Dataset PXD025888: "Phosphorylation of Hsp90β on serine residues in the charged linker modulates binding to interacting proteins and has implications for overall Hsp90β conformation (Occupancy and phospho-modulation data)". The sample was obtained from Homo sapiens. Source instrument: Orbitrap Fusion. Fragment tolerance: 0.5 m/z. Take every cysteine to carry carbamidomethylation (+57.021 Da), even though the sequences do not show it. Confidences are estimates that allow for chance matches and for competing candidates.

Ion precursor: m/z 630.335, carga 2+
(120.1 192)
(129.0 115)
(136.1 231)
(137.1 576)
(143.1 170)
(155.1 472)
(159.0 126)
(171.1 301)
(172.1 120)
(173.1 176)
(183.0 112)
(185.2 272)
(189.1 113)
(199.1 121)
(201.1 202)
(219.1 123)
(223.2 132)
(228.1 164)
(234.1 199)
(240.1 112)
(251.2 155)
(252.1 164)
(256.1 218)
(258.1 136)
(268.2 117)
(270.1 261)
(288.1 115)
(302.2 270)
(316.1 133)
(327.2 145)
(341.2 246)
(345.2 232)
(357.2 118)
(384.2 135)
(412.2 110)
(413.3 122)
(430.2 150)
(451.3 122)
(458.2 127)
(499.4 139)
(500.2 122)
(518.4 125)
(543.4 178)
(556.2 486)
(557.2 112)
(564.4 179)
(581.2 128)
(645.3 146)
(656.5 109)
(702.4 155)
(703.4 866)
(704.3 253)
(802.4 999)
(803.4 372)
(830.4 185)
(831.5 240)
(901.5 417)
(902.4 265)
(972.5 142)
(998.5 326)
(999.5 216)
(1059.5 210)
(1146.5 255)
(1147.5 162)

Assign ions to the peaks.
120.1 (imm F); 173.1 (a2); 183.0 (b2-H2O); 185.2 (y1); 201.1 (b2); 256.1 (y2); 270.1 (b3-H2O); 288.1 (b3); 341.2 (b4-H2O); 430.2 (a5); 451.3 (y9^2); 458.2 (b5); 556.2 (y6); 557.2 (y6 M+1); 703.4 (y7); 802.4 (y8); 803.4 (y8 M+1); 901.5 (y9); 902.4 (y9 M+1); 972.5 (y10); 1059.5 (y11); 1146.5 (y12); 1147.5 (y12 M+1)

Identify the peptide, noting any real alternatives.
* LSSAVVFGGGEAR[Label:13C(6)15N(4)] (0.99)